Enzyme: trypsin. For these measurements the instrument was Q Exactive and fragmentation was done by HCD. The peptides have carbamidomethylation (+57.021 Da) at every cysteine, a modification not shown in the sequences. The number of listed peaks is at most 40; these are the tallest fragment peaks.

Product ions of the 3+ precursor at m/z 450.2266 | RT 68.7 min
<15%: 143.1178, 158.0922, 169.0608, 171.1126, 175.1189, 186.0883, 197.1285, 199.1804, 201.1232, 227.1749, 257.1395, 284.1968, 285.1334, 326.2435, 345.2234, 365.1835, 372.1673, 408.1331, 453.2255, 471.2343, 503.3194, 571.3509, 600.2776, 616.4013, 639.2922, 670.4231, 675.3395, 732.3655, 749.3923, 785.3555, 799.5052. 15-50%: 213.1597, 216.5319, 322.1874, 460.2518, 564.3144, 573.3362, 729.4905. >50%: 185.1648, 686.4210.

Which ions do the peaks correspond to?
m/z 175.1189: y1
m/z 322.1874: y2
m/z 564.3144: y4
m/z 749.3923: y6
m/z 285.1334: b2
m/z 372.1673: b3
m/z 471.2343: b4
m/z 600.2776: b5
m/z 785.3555: b7
m/z 158.0922: y1-17
m/z 675.3395: y5-17
m/z 732.3655: y6-17
m/z 453.2255: b4-18
m/z 639.2922: b6-18
m/z 257.1395: a2

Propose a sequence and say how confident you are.
HFSVEGQLEFR (firm)

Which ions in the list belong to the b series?
b2, b3, b4, b5 and b7.

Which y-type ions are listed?
y1, y2, y4 and y6.